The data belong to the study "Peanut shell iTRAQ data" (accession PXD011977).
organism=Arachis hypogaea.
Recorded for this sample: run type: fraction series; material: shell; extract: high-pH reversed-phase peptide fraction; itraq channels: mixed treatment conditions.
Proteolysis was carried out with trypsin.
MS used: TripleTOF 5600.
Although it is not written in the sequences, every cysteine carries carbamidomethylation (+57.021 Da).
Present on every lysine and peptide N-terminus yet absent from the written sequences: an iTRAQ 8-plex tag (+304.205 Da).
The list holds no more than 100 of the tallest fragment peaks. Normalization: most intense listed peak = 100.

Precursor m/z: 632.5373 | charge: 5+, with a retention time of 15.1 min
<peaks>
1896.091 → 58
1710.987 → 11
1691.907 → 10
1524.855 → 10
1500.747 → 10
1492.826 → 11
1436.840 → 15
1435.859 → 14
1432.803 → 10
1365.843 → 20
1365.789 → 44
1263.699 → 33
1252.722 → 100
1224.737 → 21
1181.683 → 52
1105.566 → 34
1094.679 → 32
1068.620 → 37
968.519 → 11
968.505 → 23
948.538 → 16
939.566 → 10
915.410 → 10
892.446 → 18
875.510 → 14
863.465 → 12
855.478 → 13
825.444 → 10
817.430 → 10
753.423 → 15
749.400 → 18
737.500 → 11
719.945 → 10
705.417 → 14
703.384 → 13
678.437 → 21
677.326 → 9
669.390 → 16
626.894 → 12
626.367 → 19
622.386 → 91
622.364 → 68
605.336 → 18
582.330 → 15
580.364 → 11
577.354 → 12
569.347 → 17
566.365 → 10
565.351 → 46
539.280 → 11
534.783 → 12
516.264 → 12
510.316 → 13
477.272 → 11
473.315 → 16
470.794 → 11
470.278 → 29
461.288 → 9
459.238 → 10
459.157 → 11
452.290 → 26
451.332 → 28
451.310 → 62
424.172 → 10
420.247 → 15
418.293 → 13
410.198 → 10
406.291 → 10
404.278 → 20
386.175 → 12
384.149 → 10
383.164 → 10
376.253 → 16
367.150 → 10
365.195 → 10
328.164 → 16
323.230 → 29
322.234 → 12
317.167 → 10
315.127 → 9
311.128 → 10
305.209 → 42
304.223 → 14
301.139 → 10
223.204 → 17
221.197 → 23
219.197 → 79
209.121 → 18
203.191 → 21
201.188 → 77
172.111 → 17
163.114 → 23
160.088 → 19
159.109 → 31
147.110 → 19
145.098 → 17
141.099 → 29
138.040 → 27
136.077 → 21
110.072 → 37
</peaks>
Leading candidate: KSDELALASGEQGESVNNVGNK
Confidence: confident, 99%
Mods: only the fixed ones
Chemical formula: C112[13C]21H224N37[15N]3O47
Error: -15.2 ppm
Bonds covered: 12 of 21
Observed mass: 3157.650 Da
What each peak is:
1252.72: b6
622.39: y3
451.31: y1
1181.68: b5
565.35: y2
305.21: cleaved tag
1068.62: b4
1105.57: b16++
470.28: b3++
1365.84: b7
1436.84: b8
582.33: b5-H2O++
753.42: b9-H2O++
855.48: b11++
737.50: b1
1691.91: b11-H2O
939.57: b3
315.13: int(GEQ)
461.29: b3-H2O++